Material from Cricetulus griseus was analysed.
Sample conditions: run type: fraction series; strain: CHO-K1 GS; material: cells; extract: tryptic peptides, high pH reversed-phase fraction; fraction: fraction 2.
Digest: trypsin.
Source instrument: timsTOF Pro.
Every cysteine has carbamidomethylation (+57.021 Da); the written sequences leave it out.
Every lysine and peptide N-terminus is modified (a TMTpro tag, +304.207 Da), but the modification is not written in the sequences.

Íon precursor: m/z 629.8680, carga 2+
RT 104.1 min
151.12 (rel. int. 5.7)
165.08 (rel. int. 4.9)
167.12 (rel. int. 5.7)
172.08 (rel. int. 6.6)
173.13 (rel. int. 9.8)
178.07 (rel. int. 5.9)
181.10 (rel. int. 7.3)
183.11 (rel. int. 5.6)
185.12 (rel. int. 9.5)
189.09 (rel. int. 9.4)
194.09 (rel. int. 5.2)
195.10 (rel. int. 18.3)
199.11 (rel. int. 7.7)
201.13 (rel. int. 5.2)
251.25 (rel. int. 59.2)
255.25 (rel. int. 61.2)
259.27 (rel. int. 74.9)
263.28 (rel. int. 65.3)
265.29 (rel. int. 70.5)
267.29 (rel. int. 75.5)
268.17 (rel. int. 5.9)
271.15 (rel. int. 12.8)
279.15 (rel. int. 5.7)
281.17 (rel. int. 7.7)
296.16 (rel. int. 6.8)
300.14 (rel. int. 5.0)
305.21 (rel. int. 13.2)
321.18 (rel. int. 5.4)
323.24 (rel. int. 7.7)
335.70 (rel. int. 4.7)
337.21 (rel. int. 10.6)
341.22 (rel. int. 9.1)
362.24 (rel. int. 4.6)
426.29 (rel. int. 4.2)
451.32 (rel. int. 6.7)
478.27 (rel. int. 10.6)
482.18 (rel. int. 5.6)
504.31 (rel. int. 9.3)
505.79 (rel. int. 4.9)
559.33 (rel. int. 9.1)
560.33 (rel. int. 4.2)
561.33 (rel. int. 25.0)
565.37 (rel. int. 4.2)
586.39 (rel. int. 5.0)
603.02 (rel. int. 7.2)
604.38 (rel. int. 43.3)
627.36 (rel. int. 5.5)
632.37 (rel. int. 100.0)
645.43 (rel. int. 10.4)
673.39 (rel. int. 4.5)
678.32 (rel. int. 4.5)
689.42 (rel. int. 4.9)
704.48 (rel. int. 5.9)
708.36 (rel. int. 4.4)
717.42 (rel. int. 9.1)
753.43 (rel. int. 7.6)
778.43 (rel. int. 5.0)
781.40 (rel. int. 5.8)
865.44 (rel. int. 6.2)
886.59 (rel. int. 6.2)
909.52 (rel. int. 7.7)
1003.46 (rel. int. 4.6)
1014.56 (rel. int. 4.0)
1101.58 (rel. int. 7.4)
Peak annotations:
305.21: tag ion
362.24: b1
504.31: b3
561.33: b4
632.37: b5
909.52: b8-H2O
Possible identities:
  GAAGAPPTVTL (prob. 0.35)
  none of these (prob. 0.65)
Neutral mass: 1257.721 Da